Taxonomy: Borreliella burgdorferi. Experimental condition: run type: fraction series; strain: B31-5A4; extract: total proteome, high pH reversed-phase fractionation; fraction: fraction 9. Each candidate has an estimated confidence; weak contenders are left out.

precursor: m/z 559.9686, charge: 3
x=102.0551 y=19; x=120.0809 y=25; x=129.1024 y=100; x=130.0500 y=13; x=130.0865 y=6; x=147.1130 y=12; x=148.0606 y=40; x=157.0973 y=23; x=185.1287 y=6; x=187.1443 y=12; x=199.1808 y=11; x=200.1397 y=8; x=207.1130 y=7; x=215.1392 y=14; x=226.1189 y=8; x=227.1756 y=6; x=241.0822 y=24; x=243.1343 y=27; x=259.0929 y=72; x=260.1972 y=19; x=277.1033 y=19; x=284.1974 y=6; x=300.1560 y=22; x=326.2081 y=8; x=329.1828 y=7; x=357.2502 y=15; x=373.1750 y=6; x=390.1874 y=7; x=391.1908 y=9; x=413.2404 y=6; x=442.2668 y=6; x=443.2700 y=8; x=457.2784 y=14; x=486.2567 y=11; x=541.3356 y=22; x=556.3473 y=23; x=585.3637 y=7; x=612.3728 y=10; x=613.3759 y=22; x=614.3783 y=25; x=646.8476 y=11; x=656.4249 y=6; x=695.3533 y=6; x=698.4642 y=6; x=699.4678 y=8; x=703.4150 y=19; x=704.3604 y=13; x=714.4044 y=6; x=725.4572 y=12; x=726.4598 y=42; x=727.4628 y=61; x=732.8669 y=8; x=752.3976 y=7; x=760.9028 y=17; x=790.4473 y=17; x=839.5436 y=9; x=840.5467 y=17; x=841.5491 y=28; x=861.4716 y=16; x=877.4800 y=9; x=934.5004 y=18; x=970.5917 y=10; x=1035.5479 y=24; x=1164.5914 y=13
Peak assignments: none
Best match: none found
Neutral mass: 1676.884 Da